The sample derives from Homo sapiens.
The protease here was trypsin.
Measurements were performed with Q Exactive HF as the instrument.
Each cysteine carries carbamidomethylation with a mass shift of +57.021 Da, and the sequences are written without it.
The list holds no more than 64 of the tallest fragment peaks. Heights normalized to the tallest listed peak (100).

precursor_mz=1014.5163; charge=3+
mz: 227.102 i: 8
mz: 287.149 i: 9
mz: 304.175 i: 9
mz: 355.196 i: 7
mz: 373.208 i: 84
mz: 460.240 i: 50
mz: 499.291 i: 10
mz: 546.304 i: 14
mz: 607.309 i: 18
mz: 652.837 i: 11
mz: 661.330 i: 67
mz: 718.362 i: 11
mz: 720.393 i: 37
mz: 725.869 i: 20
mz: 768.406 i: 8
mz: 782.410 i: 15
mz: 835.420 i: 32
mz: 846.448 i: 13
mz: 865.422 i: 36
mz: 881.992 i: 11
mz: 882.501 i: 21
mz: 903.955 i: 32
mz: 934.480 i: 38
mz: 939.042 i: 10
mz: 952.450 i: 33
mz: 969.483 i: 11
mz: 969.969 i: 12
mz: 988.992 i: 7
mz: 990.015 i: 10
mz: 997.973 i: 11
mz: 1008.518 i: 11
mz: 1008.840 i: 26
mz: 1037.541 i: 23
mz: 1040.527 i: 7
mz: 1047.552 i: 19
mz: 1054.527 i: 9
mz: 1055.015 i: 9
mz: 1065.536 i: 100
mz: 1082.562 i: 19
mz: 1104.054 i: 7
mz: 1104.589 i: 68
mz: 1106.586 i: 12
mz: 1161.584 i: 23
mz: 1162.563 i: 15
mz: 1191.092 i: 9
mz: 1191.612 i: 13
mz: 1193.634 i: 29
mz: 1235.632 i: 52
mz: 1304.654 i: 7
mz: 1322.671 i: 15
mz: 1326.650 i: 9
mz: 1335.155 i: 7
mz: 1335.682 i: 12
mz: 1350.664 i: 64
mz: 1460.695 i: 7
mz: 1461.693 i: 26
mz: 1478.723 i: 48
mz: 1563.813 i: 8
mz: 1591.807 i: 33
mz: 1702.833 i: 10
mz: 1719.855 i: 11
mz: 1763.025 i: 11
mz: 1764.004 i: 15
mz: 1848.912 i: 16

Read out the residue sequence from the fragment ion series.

The 3+ precursor ion, m/z 1014.5163, has neutral mass 3040.527 Da.

y ladder, starting at 19.018 for water plus a proton, read from the C-terminus:
y 373.208: +354.190 = a gap, left open
y 460.240: +87.032 = S
y 607.309: +147.069 = F
y 720.393: +113.084 = L/I
y 835.420: +115.027 = D
y 934.480: +99.060 = V
y 1104.589: +170.109 = a gap, perhaps A + V, or G + L/I
y 1235.632: +131.043 = M
y 1350.664: +115.032 = D
y 1478.723: +128.059 = Q
y 1591.807: +113.084 = L/I
y 1719.855: +128.048 = Q
y 1848.912: +129.057 = E
Between the last y ion and the whole peptide (MH+): 1192.62 = a gap, left open

b ladder, starting at 1.007 for a proton, read from the N-terminus:
b2 304.175: +303.168 = a gap, perhaps F + R
b4 546.304: +242.129 = a gap, perhaps E + L/I, or K + N
b5 661.330: +115.026 = D
b6 718.362: +57.032 = G
b7 865.422: +147.060 = F
b8 952.450: +87.028 = S
b9 1065.536: +113.086 = L/I
b10 1193.634: +128.098 = K
b11 1322.671: +129.037 = E
b13 1563.813: +241.142 = a gap, perhaps L/I + Q

Sequence with mass gaps: (303.168 Da)(242.129 Da)DGFSLKEQLQDM(170.109 Da)VDLFS(354.190 Da). Any L could be I.

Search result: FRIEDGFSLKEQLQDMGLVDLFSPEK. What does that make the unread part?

- FR: calculated 303.170, observed 303.168
- IE: calculated 242.127, observed 242.129
- GL: calculated 170.106, observed 170.109
- PEK: calculated 354.190, observed 354.190
Peptide mass: 3040.522 Da (calculated).

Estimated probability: 99%
Fragment assignments: 1065.536: b9 | 373.208: y3 | 1104.589: y10 | 661.330: b5 | 1350.664: y12 | 1235.632: y11 | 460.240: y4 | 1478.723: y13 | 934.480: y8 | 720.393: y6 | 865.422: b7 | 952.450: b8 | 1591.807: y14 | 835.420: y7 | 903.955: b15++ | 1193.634: b10 | 1008.840: precursor-NH3+++ | 1461.693: y13-NH3 | 1037.541: a9 | 1161.584: b20++ | 725.869: b12++ | 607.309: y5 | 1848.912: y16 | 782.410: b13++ | 1322.671: b11 | 546.304: b4 | 846.448: b14++ | 969.483: b16++ | 652.837: b11-H2O++ | 997.973: b17++ | 1008.518: precursor-H2O+++ | 1719.855: y15 | 718.362: b6 | 1702.833: y15-NH3 | 499.291: internal-LKEQ | 1326.650: b23-NH3++ | 304.175: b2 | 287.149: b2-NH3 | 1191.092: y21++ | 1054.527: b18++ | 227.102: internal-PE | 1563.813: b13 | 1104.054: b19++ | 1460.695: y13-H2O | 1335.155: b23++ | 1304.654: b11-H2O | 988.992: y17++ | 355.196: y3-H2O